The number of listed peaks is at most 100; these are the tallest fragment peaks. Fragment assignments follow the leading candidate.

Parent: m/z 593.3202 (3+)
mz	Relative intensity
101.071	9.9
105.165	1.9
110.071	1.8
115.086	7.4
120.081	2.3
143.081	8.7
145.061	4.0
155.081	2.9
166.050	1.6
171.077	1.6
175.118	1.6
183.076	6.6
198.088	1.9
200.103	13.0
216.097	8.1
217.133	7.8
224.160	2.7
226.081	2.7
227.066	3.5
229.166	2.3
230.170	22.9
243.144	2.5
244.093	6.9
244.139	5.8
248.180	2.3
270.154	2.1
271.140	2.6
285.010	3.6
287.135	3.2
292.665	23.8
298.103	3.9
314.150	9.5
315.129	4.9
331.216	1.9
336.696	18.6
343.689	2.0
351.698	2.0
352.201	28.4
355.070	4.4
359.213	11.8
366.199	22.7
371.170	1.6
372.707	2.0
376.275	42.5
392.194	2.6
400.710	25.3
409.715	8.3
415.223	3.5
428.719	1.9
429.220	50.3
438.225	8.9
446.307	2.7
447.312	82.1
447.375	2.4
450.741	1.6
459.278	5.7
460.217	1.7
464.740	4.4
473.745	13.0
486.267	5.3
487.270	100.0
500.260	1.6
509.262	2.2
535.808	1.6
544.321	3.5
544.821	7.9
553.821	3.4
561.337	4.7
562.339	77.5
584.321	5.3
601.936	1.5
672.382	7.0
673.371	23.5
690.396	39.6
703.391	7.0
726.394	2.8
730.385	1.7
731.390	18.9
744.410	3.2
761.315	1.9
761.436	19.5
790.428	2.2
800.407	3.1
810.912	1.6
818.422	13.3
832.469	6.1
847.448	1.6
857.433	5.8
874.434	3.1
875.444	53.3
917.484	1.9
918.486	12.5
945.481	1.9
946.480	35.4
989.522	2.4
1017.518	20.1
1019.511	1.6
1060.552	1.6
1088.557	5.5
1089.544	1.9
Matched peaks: 101.071 Imm-Q, 115.086 int AA-CO, 120.081 Imm-F, 143.081 int AA, 145.061 int SG, 198.088 int SGA-H2O, 200.103 int AQ, 216.097 int SGA, 224.160 y2 2+, 230.170 cleaved tag, 244.093 int QD, 271.140 int AAQ, 287.135 int SGAA, 315.129 int AQD, 331.216 a1, 336.696 y4-H2O 2+, 359.213 b1, 372.707 y5-NH3 2+, 376.275 y1, 447.312 y2, 459.278 a2, 460.217 int QPFS, 487.270 b2, 562.339 y3, 584.321 b3, 672.382 y4-H2O, 673.371 y4-NH3, 690.396 y4, 703.391 a4, 731.390 b4, 744.410 y5-NH3, 761.436 y5, 790.428 a5, 800.407 b5-H2O, 818.422 b5, 832.469 y6, 847.448 a6, 857.433 b6-H2O, 875.444 b6, 918.486 a7, 946.480 b7, 989.522 a8, 1017.518 b8, 1088.557 b9
Shortlist:
1. (tmt)-EQPFSGAAAQDAK(tmt) | 99%
Modified residues: a TMT 6/10/11-plex tag on the N-terminus and a TMT 6/10/11-plex tag on K13
Chemical formula: C72[13C]8H126N18[15N]2O25
Theoretical neutral mass: 1776.9412 Da
Error: -1.4 ppm
Intensity explained: 69%
Backbone bonds with an ion: 12 of 12
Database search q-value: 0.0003
Observed mass: 1776.939 Da

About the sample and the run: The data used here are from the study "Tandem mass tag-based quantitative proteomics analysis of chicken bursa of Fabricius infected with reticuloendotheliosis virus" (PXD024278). Sample origin: Gallus gallus. Experimental condition: strain: specific-pathogen-free chicken; material: bursa of Fabricius; fraction: 5. Digestion: trypsin. Note that the data were acquired on Q Exactive Plus with HCD fragmentation.